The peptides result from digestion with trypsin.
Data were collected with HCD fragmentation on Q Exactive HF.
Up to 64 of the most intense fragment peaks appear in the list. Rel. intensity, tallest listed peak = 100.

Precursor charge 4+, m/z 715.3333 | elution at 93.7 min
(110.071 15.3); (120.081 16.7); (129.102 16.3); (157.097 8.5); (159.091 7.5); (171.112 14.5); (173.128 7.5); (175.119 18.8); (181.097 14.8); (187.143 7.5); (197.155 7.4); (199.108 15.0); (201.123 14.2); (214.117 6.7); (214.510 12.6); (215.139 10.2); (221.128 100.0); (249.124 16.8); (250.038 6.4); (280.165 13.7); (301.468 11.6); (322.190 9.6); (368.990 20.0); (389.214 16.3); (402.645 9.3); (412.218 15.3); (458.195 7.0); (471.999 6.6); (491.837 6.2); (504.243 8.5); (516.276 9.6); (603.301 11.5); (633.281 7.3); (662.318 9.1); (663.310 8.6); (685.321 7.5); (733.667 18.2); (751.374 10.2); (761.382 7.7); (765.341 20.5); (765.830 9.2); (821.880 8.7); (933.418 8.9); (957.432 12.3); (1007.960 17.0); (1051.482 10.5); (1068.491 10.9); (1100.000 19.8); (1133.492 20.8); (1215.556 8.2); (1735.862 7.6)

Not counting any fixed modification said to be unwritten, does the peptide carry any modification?
Yep: carbamidomethylation on C14.

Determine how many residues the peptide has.
Length: 26 residues.

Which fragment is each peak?
175.119 y1 | 389.214 y3 | 504.243 y4 | 633.281 y5 | 761.382 y6 | 933.418 y8 | 1133.492 y10 | 685.321 y12(2+) | 765.341 y13(2+) | 821.880 y14(2+) | 957.432 y17(2+) | 1007.960 y18(2+) | 1051.482 y19(2+) | 1100.000 y20(2+) | 733.667 y20(3+) | 249.124 b2 | 1215.556 y11-17 | 221.128 a2 | 171.112 internal-VA | 173.128 internal-TV-28 | 181.097 internal-PT-18 | 199.108 internal-PT | 201.123 internal-TV | 214.117 internal-VN | 412.218 internal-PTVN | 110.071 imm H | 120.081 imm F

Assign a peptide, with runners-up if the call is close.
TFPTVNPSTGDVIC(+57.02)HVAEGDKEDVDR
Reliability: almost certain, 99%

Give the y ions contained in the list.
y1, y3, y4, y5, y6, y8, y10, y12, y13, y14, y17, y18, y19 and y20.

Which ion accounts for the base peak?
The peak at m/z 221.128 belongs to a2, i.e. the first 2 residues (TF), charge 1+, minus CO.

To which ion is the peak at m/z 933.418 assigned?
Peak m/z 933.418 -> y8: the last 8 residues (GDKEDVDR), charge 1+.

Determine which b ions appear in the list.
b2.